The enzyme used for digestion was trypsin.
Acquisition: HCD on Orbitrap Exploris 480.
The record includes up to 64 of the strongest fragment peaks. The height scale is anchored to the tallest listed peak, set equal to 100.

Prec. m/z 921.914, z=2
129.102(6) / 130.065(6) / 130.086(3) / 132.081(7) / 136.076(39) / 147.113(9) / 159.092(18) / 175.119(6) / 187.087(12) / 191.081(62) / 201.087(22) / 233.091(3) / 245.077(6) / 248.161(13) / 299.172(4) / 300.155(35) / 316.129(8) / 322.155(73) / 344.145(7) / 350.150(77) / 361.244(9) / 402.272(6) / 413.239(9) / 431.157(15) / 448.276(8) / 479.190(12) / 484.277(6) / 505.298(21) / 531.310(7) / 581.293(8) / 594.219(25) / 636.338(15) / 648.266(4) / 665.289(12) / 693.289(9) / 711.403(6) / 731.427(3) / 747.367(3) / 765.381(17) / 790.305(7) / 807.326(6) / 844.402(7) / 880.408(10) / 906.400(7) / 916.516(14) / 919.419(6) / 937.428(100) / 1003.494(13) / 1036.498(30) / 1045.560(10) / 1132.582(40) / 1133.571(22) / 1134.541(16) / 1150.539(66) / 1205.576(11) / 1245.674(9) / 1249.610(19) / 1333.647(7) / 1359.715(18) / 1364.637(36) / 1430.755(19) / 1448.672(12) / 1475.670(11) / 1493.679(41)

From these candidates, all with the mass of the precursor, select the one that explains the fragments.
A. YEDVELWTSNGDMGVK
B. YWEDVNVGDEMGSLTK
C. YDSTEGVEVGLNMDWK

Answer: B, YWEDVNVGDEMGSLTK.

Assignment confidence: 99%
Peak labels:
129.102	y1-H2O
130.086	y1-NH3
136.076	Y immonium
147.113	y1
159.092	W immonium
245.077	internal ED
248.161	y2
316.129	internal WE
322.155	a2
344.145	internal EDV
350.150	b2
361.244	y3
431.157	internal WED
448.276	y4
479.190	b3
505.298	y5
594.219	b4
636.338	y6
665.289	a5
693.289	b5
747.367	y7-H2O
765.381	y7
790.305	b6-NH3
807.326	b6
880.408	y8
906.400	b7
919.419	y9-H2O
937.428	y9
1036.498	y10
1150.539	y11
1249.610	y12
1364.637	y13
1475.670	y14-H2O
1493.679	y14
Likely co-fragmented peptide: VGPAADGAAMGTDLAEELR (2+, m/z 922.45): y1 175.119, y10 1134.541, y11 1205.576, y13 1333.647, y14 1448.672